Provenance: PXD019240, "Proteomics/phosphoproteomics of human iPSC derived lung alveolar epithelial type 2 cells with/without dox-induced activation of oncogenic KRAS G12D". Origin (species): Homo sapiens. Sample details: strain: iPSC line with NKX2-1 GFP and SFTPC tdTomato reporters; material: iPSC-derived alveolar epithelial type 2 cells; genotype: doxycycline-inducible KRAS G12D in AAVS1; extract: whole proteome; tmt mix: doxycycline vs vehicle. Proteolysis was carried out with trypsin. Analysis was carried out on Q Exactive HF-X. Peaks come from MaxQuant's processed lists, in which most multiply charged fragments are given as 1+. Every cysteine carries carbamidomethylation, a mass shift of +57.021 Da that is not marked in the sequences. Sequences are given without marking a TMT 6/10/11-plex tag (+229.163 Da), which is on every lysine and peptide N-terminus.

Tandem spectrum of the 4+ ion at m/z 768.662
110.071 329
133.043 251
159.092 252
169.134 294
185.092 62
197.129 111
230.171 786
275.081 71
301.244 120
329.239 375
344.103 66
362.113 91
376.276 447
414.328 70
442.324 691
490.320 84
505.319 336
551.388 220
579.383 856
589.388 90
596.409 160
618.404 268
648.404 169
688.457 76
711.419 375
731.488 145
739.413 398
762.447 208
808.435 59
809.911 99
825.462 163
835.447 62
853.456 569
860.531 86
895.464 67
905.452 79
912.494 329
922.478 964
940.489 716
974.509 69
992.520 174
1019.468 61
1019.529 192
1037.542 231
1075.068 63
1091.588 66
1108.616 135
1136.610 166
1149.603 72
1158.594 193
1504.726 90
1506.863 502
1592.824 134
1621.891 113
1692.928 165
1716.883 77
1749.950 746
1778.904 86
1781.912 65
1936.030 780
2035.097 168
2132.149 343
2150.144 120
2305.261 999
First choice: VIHCNSPVWGADKCEELLEK (prob. 99%)
Mods: only the fixed ones
Elemental formula: C127[13C]12H222N31[15N]3O39S2
Intensity explained: 81%
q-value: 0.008
Organism: Homo sapiens
Measured neutral mass: 3070.619 Da
Cleavage: one end was not made by the enzyme
Order taken from the database: C14-E15
Explained peaks:
922.478  b(6)-H2O
579.383  b(3)
230.171  tag ion
1936.030  y(12)
1749.950  y(11)
940.489  b(6)
442.324  b(2)
853.456  b(5)
1506.863  y(8)
376.276  y(1)
739.413  b(4)
711.419  a(4)
329.239  b(1)
2132.149  y(14)
505.319  y(2)
912.494  a(6)
110.071  H immonium
169.134  int PV-CO
618.404  y(3)
159.092  W immonium
133.043  C(cam) immonium
1037.542  b(7)
551.388  a(3)
1158.594  y(16)-NH3(2+)
1019.529  b(7)-H2O
2035.097  y(13)
1136.610  b(8)
1692.928  y(10)
825.462  a(5)
731.488  y(4)
1108.616  a(8)
301.244  a(1)
1621.891  y(9)
197.129  int PV
362.113  int CNS
860.531  y(5)
1149.603  y(7)
275.081  int CN
414.328  a(2)
344.103  int CNS-H2O
835.447  b(5)-H2O
185.092  int SP